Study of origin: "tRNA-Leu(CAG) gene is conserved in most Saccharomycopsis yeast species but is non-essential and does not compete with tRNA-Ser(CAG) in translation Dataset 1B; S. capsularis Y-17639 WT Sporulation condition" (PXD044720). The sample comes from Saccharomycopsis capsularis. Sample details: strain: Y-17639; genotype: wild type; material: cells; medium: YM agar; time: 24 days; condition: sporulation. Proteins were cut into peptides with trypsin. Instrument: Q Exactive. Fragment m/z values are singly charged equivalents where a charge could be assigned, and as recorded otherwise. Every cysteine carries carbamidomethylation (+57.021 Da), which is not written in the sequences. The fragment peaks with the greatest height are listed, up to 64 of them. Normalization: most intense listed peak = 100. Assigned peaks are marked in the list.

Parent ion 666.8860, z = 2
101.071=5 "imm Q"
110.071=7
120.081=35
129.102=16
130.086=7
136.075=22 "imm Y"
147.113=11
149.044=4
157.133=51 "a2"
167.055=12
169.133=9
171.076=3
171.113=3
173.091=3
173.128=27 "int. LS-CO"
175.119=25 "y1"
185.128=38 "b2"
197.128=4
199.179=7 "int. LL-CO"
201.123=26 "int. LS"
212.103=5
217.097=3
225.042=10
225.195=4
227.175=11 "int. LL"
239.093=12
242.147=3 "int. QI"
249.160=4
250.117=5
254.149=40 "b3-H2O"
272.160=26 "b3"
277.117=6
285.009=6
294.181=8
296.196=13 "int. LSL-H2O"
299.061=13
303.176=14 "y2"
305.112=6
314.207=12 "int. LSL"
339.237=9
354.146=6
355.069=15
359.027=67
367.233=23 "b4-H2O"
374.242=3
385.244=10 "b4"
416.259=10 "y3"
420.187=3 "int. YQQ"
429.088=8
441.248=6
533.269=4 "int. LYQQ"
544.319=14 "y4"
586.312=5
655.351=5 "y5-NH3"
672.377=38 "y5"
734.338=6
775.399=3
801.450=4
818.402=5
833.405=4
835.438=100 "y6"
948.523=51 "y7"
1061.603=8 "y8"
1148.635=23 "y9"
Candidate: ALSLLYQQIQR (confident)
Formula: C60H101N17O17; Bonds covered: 9 of 10; Source protein: Hek2 protein (DASC09_054000, A0AAV5QV56); Residues: 322-332; Precursor neutral mass: 1331.757 Da